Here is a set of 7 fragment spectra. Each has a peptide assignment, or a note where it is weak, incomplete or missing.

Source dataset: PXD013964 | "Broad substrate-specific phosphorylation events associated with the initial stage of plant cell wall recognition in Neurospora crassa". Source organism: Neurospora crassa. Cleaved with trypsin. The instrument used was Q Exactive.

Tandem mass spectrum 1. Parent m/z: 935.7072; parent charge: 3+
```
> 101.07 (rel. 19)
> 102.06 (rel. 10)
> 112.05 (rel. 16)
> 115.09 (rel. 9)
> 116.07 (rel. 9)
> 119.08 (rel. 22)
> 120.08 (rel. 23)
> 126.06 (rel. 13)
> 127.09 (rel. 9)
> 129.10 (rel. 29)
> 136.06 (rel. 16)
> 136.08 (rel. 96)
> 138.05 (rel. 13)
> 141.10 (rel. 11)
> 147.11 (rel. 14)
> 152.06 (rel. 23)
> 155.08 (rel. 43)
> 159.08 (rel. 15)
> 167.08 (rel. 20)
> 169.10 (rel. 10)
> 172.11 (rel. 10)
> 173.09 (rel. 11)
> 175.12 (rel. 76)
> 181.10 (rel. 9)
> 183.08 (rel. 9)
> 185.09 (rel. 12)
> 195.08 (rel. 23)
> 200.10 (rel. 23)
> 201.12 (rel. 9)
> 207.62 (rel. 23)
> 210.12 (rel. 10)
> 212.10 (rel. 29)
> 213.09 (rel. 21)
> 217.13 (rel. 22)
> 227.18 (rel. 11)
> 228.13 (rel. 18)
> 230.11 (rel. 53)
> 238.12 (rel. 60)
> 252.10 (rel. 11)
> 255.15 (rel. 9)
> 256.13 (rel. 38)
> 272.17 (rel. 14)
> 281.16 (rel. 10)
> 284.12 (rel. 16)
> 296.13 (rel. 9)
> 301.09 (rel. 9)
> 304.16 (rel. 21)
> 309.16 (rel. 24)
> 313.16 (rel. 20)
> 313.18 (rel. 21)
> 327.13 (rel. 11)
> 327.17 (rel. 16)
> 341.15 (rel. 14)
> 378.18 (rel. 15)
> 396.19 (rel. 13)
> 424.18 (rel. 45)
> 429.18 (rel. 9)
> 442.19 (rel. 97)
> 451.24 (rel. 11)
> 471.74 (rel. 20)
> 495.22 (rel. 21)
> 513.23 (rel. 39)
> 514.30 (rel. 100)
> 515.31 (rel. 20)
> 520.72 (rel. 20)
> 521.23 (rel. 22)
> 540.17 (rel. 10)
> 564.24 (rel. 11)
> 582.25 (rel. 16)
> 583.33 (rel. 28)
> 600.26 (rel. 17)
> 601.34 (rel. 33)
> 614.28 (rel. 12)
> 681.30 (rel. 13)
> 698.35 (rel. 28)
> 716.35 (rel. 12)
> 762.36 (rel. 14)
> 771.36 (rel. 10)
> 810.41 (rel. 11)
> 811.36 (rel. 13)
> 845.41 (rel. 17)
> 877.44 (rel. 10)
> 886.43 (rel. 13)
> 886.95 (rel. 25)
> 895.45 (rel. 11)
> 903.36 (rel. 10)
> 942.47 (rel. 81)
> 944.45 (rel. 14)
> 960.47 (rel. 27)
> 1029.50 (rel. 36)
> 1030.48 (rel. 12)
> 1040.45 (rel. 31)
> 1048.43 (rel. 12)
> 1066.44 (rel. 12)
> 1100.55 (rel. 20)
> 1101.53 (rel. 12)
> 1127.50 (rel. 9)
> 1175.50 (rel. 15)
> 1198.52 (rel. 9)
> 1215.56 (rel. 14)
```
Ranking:
1) TQT[+79.9663]EATSDSYPGTADASPFDS[+79.9663]PLER with an M+2 precursor	moderate, 75%
2) TQTEATSDS[+79.9663]YPGTADASPFDS[+79.9663]PLER with an M+2 precursor	very weak, 10%
3) TQTEATS[+79.9663]DSYPGTADASPFDS[+79.9663]PLER with an M+2 precursor	very weak, 5%
Taxon: Neurospora crassa
Assigned peaks (first sequence):
101.07 → imm(Q)
102.06 → imm(E)
120.08 → imm(F)
127.09 → internal-PG-CO
136.08 → imm(Y)
155.08 → internal-PG
159.08 → internal-GT
167.08 → internal-SP-H2O
173.09 → internal-AT
175.12 → y1
185.09 → internal-SP
212.10 → b2-H2O
213.09 → b2-NH3
230.11 → b2
238.12 → internal-PGT-H2O
256.13 → internal-PGT
304.16 → y2
313.16 → b3-H3PO4
327.17 → internal-PGTA
341.15 → y5^2
442.19 → b4-H3PO4
471.74 → y8-H3PO4^2
513.23 → b5-H3PO4
514.30 → y4
520.72 → y8^2
521.23 → y8^2+i
540.17 → b4
564.24 → y9^2
583.33 → y5-H3PO4
614.28 → b6-H3PO4
681.30 → y5
698.35 → y6-H3PO4
771.36 → y15-H3PO4^2
811.36 → y15-H2O^2
845.41 → y7-H3PO4
903.36 → b9-H3PO4
942.47 → y8-H3PO4
1029.50 → y9-H3PO4
1040.45 → y8
1066.44 → b10-H3PO4
1100.55 → y10-H3PO4
1127.50 → y9
1198.52 → y10
1215.56 → y11-H3PO4

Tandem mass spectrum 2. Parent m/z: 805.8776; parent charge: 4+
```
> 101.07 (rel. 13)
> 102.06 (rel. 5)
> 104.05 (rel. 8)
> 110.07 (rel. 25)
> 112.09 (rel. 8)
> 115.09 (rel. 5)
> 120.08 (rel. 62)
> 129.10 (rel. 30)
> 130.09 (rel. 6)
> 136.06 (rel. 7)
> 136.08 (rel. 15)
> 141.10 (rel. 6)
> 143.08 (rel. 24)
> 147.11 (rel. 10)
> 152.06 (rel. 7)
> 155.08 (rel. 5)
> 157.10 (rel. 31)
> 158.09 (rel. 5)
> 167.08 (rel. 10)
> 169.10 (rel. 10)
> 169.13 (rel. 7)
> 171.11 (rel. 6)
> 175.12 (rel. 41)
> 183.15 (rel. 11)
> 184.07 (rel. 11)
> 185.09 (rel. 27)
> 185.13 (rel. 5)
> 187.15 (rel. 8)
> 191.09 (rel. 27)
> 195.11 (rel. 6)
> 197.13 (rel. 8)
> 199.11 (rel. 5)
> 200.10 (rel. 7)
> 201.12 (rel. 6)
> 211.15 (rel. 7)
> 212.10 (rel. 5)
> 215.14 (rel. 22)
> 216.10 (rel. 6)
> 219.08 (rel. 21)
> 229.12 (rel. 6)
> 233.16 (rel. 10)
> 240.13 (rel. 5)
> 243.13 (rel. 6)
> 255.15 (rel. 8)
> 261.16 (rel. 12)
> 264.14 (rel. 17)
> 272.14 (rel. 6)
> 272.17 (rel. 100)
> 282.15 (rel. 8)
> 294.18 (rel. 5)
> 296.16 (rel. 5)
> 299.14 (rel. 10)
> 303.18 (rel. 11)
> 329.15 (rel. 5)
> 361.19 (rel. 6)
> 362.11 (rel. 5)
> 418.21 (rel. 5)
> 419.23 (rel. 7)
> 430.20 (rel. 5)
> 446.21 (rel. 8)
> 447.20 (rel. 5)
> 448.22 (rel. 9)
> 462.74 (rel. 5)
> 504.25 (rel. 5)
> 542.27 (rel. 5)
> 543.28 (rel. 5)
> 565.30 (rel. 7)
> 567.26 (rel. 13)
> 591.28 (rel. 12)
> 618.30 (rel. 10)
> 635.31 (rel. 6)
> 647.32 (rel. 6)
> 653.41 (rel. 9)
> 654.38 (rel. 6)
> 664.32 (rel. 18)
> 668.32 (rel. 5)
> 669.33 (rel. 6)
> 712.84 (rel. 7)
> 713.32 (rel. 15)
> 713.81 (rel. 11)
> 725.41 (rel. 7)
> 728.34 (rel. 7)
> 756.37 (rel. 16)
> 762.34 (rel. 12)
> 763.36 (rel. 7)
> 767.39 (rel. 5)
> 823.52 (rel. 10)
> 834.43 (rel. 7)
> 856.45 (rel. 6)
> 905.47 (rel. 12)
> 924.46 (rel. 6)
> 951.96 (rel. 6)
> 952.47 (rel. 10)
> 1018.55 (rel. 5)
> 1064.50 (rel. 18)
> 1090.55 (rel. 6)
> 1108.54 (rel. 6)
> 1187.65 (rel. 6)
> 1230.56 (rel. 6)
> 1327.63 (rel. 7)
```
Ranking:
1) SMLDPSNFILTPNGTGGNKS[+79.9663]PSPVHSGGGSAR with an M+1 precursor	moderate, 65%
2) SMLDPSNFILTPNGTGGNKSPS[+79.9663]PVHSGGGSAR with an M+1 precursor	very weak, 15%
Taxon: Neurospora crassa
Assigned peaks (first sequence):
104.05 → imm(M)
110.07 → imm(H)
112.09 → imm(R-NH3)
120.08 → imm(F)
158.09 → y1-NH3
175.12 → y1
191.09 → a2
216.10 → internal-GTG
219.08 → b2
299.14 → internal-PSN
430.20 → y5-NH3
446.21 → internal-PSNF
447.20 → b4
462.74 → y10^2
504.25 → y6
591.28 → y7
728.34 → y8
767.39 → y17-H3PO4^2
924.46 → y10
951.96 → y21-H3PO4^2
952.47 → y21-H3PO4^2+i
1090.55 → y12-H2O
1108.54 → y12

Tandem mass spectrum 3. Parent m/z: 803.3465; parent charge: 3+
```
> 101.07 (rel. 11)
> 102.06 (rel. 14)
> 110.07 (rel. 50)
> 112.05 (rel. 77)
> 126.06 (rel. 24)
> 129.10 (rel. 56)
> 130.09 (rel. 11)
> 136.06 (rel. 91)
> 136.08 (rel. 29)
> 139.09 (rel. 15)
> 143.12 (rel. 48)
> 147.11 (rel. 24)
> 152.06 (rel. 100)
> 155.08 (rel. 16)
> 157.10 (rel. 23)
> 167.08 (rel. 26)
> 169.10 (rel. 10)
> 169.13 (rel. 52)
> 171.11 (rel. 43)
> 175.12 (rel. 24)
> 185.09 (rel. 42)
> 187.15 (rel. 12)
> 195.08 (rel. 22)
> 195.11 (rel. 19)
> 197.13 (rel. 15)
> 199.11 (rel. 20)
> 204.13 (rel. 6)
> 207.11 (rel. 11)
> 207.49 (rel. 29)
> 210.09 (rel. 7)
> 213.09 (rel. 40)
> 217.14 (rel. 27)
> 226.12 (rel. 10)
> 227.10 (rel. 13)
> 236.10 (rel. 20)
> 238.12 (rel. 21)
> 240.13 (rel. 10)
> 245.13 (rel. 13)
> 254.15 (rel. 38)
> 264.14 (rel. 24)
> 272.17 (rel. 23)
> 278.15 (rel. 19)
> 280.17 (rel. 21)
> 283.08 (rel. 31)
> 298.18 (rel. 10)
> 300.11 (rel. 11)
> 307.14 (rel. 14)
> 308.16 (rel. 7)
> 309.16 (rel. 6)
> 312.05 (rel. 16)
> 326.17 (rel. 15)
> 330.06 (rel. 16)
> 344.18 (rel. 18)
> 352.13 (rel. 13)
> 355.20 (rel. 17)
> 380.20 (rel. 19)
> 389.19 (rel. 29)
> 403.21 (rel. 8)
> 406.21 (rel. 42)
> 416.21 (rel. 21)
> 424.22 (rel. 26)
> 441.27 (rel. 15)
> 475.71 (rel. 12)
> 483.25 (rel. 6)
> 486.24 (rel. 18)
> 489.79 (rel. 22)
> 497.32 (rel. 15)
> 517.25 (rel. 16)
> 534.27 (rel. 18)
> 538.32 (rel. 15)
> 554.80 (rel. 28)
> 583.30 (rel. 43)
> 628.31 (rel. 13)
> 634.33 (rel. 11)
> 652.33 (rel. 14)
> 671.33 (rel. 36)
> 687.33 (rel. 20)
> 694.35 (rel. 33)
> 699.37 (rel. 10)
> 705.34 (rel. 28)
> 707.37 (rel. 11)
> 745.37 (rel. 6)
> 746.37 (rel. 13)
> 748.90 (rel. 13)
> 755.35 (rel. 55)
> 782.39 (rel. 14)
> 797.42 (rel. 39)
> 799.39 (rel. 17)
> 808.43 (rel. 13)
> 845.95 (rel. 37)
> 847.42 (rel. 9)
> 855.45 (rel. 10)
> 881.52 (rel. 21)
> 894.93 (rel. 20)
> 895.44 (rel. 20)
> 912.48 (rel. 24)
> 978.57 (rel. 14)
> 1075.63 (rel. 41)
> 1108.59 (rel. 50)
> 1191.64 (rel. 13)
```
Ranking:
1) VAT[+79.9663]TS[+79.9663]PPPHAT[+79.9663]PVLQHQQMK	strong, 85%
2) VATT[+79.9663]S[+79.9663]PPPHAT[+79.9663]PVLQHQQMK	very weak, 10%
Taxon: Neurospora crassa
Assigned peaks (first sequence):
101.07 → imm(Q)
110.07 → imm(H)
129.10 → y1-H2O
130.09 → y1-NH3
143.12 → a2
147.11 → y1
171.11 → b2
254.15 → b3-H3PO4
278.15 → y2
352.13 → b3
355.20 → b4-H3PO4
389.19 → y3-NH3
406.21 → y3
475.71 → b9-H3PO4^2
517.25 → y4-NH3
534.27 → y4
554.80 → y9^2
671.33 → y5
748.90 → y13-H3PO4^2
797.42 → y14-H3PO4^2
799.39 → y6
845.95 → y15-H3PO4^2
894.93 → y15^2
895.44 → y7-NH3
912.48 → y7
1108.59 → y9
1191.64 → y10-H3PO4

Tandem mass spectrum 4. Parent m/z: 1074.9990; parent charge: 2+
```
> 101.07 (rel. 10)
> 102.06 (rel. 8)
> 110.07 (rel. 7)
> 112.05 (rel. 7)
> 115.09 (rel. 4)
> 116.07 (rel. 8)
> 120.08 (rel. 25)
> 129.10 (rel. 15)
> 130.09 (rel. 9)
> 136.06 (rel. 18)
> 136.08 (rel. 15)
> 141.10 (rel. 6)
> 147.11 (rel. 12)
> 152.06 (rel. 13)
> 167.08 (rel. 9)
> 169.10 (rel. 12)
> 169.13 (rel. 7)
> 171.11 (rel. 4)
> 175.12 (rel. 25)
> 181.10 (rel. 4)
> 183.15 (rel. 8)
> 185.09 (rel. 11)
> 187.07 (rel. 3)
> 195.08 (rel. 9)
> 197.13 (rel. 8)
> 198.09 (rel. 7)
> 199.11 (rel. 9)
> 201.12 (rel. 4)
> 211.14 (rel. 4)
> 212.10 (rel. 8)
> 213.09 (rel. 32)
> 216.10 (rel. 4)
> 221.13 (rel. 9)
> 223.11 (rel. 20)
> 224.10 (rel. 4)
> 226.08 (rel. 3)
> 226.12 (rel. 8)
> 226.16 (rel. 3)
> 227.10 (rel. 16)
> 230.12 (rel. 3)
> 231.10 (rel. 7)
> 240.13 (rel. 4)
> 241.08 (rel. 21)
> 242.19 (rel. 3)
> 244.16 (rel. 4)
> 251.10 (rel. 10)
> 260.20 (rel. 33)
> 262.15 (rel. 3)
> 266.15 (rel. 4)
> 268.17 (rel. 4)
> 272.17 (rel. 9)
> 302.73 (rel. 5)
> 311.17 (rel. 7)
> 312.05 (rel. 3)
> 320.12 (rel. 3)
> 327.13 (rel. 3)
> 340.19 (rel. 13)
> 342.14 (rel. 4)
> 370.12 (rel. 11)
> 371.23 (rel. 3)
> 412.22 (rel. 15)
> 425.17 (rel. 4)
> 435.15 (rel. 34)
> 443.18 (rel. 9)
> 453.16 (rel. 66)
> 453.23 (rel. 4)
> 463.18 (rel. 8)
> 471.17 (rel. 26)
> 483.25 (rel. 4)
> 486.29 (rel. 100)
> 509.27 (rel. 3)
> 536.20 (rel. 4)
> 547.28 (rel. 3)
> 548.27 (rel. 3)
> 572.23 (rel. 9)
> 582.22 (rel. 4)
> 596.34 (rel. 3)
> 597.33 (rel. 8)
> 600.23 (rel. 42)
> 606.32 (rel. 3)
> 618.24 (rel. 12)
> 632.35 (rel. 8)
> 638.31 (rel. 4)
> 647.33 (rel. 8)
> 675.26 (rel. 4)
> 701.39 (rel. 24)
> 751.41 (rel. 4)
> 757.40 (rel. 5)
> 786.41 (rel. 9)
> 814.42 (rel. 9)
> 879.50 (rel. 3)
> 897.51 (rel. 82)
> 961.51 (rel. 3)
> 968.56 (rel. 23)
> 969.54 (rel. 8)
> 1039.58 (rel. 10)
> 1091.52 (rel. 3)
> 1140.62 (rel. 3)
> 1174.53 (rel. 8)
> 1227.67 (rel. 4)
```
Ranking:
1) QEETFGDDSTAAPVSQPELK	strong, 90%
Taxon: Neurospora crassa; Peptide ends: one end was not made by the enzyme
Assigned peaks:
101.07 → a1
102.06 → imm(E)
120.08 → imm(F)
129.10 → y1-H2O
130.09 → y1-NH3
147.11 → y1
230.12 → a2
240.13 → internal-AAP
241.08 → b2-NH3
242.19 → y2-H2O
260.20 → y2
268.17 → internal-APV
320.12 → internal-FGD
340.19 → internal-PEL
370.12 → b3-NH3
371.23 → y3-H2O
412.22 → internal-PVSQ
435.15 → internal-FGDD
471.17 → b4-NH3
486.29 → y4
509.27 → internal-PVSQP
596.34 → y5-H2O
597.33 → y5-NH3
618.24 → b5-NH3
638.31 → internal-PVSQPE
675.26 → b6-NH3
701.39 → y6
897.51 → y8
1039.58 → y10
1227.67 → y12

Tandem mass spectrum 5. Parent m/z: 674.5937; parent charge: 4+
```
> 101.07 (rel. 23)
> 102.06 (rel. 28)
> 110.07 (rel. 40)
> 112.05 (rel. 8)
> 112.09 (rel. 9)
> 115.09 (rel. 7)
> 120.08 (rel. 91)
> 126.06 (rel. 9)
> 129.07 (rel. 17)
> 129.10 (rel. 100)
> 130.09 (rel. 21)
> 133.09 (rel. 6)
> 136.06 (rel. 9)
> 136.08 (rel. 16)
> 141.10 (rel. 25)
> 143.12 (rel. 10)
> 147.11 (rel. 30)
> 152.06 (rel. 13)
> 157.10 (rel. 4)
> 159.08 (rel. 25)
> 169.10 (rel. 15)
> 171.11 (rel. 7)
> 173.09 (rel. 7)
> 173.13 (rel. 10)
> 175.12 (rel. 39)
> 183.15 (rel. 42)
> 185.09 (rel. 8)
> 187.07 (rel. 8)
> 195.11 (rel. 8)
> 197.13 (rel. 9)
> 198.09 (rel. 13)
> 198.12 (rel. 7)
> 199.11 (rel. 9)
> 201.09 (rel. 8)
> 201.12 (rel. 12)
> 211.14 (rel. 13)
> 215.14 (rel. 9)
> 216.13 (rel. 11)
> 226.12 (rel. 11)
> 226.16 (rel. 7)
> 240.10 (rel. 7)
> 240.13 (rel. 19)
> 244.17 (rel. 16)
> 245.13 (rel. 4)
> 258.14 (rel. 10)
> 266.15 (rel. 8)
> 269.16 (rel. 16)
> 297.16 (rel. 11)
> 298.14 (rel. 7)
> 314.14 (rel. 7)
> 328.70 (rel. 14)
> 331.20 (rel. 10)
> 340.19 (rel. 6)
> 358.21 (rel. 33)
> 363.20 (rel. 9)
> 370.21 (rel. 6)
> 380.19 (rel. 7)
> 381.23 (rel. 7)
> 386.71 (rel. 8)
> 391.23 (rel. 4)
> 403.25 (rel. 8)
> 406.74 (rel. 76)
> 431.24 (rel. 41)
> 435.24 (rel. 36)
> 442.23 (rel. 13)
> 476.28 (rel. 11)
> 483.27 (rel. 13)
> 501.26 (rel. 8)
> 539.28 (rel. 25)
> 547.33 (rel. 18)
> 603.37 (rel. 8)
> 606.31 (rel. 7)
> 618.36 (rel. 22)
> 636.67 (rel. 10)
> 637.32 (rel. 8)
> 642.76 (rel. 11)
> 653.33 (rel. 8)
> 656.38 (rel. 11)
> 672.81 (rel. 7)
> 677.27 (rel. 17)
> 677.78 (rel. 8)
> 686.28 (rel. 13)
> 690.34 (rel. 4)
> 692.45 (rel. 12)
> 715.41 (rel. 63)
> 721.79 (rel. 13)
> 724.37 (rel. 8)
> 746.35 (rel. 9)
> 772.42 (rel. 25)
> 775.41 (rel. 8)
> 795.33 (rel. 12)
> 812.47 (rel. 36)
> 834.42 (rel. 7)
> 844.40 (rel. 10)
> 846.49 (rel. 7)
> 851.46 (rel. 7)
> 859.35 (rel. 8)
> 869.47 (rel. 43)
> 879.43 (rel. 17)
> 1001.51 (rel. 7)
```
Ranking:
1) AGS[+79.9663]VENLAALLHMHSTAVPPAALTSR with an M+1 precursor	weak, 55%
2) AGSVENLAALLHMHS[+79.9663]TAVPPAALTSR with an M+1 precursor	very weak, 20%
3) AGSVENLAALLHMHST[+79.9663]AVPPAALTSR with an M+1 precursor	very weak, 15%
Taxon: Neurospora crassa
Assigned peaks (first sequence):
101.07 → a2
102.06 → imm(E)
110.07 → imm(H)
112.09 → imm(R-NH3)
129.07 → b2
175.12 → y1
198.09 → b3-H3PO4
240.13 → internal-PAA
245.13 → y2-NH3
266.15 → internal-PPA
297.16 → b4-H3PO4
358.21 → y7^2
363.20 → y3
406.74 → y8^2
476.28 → y4
547.33 → y5
618.36 → y6
653.33 → b7-H3PO4
715.41 → y7
724.37 → b8-H3PO4
812.47 → y8

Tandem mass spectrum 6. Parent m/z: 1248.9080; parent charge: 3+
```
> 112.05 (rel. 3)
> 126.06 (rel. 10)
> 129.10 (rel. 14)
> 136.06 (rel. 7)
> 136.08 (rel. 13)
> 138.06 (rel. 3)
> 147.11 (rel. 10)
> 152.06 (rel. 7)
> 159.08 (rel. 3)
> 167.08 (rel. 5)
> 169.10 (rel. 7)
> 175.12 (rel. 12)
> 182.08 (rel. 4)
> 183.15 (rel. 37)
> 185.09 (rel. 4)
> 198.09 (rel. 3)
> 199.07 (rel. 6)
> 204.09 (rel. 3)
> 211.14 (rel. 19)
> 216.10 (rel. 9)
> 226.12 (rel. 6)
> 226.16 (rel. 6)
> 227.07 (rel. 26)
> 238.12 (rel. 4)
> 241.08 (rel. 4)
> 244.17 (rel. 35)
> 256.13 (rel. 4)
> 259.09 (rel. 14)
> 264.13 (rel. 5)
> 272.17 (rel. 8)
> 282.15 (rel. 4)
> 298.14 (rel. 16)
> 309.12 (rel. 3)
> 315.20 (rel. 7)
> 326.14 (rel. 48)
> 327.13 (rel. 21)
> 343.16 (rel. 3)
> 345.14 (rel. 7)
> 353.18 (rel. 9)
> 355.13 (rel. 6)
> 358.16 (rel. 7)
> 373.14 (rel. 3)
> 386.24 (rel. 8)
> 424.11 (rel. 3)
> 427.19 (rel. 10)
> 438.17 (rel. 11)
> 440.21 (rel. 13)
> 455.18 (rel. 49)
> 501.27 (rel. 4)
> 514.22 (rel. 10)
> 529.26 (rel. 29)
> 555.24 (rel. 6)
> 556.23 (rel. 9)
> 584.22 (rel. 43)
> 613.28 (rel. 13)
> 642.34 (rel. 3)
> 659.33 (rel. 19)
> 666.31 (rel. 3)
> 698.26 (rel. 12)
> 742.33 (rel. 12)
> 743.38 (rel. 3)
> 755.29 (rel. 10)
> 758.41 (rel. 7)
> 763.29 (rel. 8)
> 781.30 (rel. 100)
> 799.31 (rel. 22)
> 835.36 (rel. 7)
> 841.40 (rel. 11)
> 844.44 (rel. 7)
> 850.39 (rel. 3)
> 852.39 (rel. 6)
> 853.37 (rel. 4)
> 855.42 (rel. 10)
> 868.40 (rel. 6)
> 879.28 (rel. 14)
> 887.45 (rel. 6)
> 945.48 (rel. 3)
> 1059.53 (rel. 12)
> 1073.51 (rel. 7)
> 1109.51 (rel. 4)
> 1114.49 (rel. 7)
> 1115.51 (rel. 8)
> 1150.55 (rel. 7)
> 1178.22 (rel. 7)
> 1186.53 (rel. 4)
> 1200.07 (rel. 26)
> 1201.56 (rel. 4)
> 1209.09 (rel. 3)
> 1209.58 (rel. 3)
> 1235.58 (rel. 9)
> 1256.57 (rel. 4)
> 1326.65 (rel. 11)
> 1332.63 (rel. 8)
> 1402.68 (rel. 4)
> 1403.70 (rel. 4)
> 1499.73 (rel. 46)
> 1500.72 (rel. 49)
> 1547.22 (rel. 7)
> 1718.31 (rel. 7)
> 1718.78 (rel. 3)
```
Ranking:
1) LPPSASPETTPPSPSPEKEDTDET[+79.9663]INTTTLPC[+57.0215]PR with an M+2 precursor	weak, 60%
2) LPPSASPETTPPSPSPEKEDT[+79.9663]DETINTTTLPC[+57.0215]PR with an M+2 precursor	very weak, 10%
3) LPPSASPETTPPSPS[+79.9663]PEKEDTDETINTTTLPC[+57.0215]PR with an M+2 precursor	very weak, 5%
4) LPPSASPETTPPS[+79.9663]PSPEKEDTDETINTTTLPC[+57.0215]PR with an M+2 precursor	very weak, 5%
Assigned peaks (first sequence):
175.12 → y1
183.15 → a2
211.14 → b2
272.17 → y2
529.26 → y4
642.34 → y5
743.38 → y6
844.44 → y7
945.48 → y8
1059.53 → y9
1073.51 → b21^2
1186.53 → b23-H2O^2
1235.58 → y22-H3PO4^2
1332.63 → y24-H3PO4^2
1499.73 → y13-H3PO4
1500.72 → y13-H3PO4+i

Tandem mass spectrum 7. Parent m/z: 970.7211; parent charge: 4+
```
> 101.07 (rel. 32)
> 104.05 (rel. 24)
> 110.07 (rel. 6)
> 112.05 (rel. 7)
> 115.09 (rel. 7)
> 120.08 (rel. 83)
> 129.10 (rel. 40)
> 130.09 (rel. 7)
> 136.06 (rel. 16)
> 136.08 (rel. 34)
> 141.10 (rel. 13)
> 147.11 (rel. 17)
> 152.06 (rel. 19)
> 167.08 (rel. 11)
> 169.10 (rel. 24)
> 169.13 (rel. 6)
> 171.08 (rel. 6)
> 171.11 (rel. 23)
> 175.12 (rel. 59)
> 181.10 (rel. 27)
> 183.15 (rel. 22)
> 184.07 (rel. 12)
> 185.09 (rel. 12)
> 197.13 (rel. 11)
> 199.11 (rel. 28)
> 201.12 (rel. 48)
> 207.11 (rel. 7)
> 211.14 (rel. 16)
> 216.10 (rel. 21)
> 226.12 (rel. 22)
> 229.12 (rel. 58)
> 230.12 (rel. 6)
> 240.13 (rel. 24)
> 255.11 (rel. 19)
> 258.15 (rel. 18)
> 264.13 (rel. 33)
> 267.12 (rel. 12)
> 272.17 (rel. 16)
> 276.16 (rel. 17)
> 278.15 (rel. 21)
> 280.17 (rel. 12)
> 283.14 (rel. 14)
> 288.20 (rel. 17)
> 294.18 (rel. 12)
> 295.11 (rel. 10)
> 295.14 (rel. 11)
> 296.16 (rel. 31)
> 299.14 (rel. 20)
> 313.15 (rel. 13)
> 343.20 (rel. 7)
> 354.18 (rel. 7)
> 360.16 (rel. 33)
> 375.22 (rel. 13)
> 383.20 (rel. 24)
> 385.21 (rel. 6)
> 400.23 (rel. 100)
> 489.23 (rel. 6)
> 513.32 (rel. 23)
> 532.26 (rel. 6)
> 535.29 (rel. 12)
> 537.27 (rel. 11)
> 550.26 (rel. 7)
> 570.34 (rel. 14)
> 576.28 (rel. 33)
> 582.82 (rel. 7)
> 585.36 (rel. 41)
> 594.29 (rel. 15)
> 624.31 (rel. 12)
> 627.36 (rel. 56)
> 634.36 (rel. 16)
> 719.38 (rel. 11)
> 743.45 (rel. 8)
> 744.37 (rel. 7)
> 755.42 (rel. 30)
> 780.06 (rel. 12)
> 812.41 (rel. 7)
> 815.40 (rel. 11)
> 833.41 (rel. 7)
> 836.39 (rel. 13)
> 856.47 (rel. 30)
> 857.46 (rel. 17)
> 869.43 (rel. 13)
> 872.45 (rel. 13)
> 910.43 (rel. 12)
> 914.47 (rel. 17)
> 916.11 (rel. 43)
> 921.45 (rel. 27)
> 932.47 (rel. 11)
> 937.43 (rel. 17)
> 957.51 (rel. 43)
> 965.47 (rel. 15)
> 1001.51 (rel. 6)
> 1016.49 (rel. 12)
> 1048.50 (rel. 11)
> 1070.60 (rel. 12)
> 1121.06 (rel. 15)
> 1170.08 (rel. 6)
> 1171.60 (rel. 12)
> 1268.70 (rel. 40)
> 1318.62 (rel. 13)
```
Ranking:
1) TS[+79.9663]QPPTPAAVSFGFQNNPTVSSVNTPTLTTQGGLPQR with an M+2 precursor	very weak, 35%
2) TSQPPT[+79.9663]PAAVSFGFQNNPTVSSVNTPTLTTQGGLPQR with an M+2 precursor	very weak, 20%
3) T[+79.9663]SQPPTPAAVSFGFQNNPTVSSVNTPTLTTQGGLPQR with an M+2 precursor	very weak, 20%
Assigned peaks (first sequence):
101.07 → imm(Q)
120.08 → imm(F)
171.08 → b2-H3PO4
175.12 → y1
240.13 → internal-PAA
258.15 → internal-AVS
278.15 → internal-PPT-H2O
295.14 → internal-NPT-H2O
296.16 → internal-PPT
299.14 → b3-H3PO4
313.15 → internal-NPT
383.20 → y3-NH3
385.21 → internal-PTVS
400.23 → y3
513.32 → y4
535.29 → internal-PPTPAA
570.34 → y5
594.29 → b6-H3PO4
627.36 → y6
755.42 → y7
833.41 → b9-H3PO4
856.47 → y8
957.51 → y9
1070.60 → y10
1268.70 → y12